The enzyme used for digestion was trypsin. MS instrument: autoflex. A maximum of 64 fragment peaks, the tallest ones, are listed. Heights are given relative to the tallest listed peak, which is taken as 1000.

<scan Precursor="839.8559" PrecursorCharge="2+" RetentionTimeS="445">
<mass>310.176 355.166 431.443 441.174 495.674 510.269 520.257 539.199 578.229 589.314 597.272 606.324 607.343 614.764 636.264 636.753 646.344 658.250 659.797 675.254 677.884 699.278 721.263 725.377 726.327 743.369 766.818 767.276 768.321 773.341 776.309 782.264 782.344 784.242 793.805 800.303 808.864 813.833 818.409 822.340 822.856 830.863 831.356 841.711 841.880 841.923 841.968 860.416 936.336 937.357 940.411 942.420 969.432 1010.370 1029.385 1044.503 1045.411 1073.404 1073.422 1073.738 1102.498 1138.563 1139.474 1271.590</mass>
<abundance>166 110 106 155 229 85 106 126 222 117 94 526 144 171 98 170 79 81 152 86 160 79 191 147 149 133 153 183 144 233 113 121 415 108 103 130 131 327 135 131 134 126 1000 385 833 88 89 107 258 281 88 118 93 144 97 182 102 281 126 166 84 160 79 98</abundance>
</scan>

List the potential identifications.
DTSHHDQDHPTFNK
Assignment confidence: very strong

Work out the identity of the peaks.
441.174,b4
578.229,b5
606.324,y5
636.264,b11^2+
675.254,b6-H2O
725.377,y6-H2O
743.369,y6
766.818,b13^2+
773.341,y13-H2O^2+
782.344,y13^2+
830.863,precursor-H2O^2+
831.356,precursor-NH3^2+
936.336,b8
969.432,y8-NH3
1045.411,a9
1073.404,b9

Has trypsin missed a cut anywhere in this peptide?
None.